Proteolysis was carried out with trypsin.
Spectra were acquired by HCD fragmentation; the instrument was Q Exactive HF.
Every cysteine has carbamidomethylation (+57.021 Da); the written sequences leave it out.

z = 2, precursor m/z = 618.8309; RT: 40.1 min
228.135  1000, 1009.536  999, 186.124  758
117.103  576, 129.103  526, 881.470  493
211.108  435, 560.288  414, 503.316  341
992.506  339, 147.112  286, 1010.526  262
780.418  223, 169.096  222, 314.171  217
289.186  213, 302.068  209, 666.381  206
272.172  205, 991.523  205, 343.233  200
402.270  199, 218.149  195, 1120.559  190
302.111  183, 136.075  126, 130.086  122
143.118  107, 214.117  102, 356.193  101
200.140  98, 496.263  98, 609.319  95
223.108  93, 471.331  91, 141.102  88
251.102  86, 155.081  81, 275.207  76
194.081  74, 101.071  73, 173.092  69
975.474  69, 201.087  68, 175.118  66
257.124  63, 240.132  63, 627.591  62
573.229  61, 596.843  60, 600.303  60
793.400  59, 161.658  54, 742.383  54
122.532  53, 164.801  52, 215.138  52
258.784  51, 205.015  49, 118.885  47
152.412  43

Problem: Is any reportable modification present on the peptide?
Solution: No modification to report.

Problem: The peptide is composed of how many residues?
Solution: Number of residues: 11.

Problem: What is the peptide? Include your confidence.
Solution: VQQTNYTLAAK (very high)

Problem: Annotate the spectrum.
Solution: 101.071 = imm(Q); 129.103 = y1-H2O; 130.086 = y1-NH3; 136.075 = imm(Y); 147.112 = y1; 200.140 = a2; 211.108 = b2-NH3; 215.138 = internal-TL; 218.149 = y2; 228.135 = b2; 257.124 = internal-QQ; 289.186 = y3; 356.193 = b3; 402.270 = y4; 496.263 = y9-H2O++; 503.316 = y5; 560.288 = y10-H2O++; 666.381 = y6; 780.418 = y7; 881.470 = y8; 991.523 = y9-H2O; 992.506 = y9-NH3; 1009.536 = y9; 1120.559 = y10-NH3

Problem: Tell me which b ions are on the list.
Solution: b2 and b3.

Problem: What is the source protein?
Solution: L,D-TPase catalytic domain-containing protein (BSQ49_08500, A0A3Q8CAP7, Liquorilactobacillus hordei), residues 218 to 228.

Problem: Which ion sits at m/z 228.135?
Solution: The signal at m/z 228.135 is annotated b2: the first 2 residues (VQ), charge 1+.

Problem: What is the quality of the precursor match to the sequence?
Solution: Using the theoretical m/z of 618.8328, one obtains an error of -3.0 ppm.